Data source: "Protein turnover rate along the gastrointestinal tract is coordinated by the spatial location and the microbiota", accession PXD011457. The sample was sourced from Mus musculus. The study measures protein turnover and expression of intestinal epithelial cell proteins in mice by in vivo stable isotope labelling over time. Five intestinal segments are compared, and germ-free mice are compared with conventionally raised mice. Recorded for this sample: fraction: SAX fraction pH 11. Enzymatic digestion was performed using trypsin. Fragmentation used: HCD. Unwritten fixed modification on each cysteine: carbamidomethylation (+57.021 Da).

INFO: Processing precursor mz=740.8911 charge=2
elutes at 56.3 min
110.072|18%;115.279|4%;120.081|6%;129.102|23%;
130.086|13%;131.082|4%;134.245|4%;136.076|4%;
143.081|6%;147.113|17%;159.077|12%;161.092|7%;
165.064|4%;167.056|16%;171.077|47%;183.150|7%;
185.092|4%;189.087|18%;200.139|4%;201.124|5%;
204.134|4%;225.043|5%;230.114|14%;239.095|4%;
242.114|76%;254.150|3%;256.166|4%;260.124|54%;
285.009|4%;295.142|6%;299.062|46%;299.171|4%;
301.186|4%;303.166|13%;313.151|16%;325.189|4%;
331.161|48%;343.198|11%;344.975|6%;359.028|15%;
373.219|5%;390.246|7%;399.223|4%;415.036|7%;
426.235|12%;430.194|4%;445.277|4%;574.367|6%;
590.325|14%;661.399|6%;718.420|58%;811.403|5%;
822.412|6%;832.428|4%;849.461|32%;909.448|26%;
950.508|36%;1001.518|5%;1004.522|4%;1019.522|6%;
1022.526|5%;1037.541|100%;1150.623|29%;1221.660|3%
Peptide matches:
1. TSAALSTMGSAISRK (prob. 0.99)
Elemental formula: C60H109N19O22S
Calculated monoisotopic mass: 1479.7715 Da
Mass error: -2.6 ppm
Backbone bonds with an ion: 11 of 14
Protein: Tumor protein D54 (Tpd52l2, Q9CYZ2)
Protein positions: 140-154
Precursor neutral mass: 1479.768 Da
Annotated peaks: y1-H2O 129.102 | y1-NH3 130.086 | internal SA-CO 131.082 | internal AA 143.081 | y1 147.113 | internal SA 159.077 | a2 161.092 | b2-H2O 171.077 | b2 189.087 | internal LS 201.124 | internal SAA 230.114 | b3-H2O 242.114 | internal AAL 256.166 | b3 260.124 | a4 303.166 | b4-H2O 313.151 | b4 331.161 | internal SAAL 343.198 | y3-NH3 373.219 | y3 390.246 | b5-H2O 426.235 | y5 574.367 | y6 661.399 | y7 718.420 | y8-NH3 832.428 | y8 849.461 | y9 950.508 | y10-H2O 1019.522 | y10 1037.541 | y11 1150.623 | y12 1221.660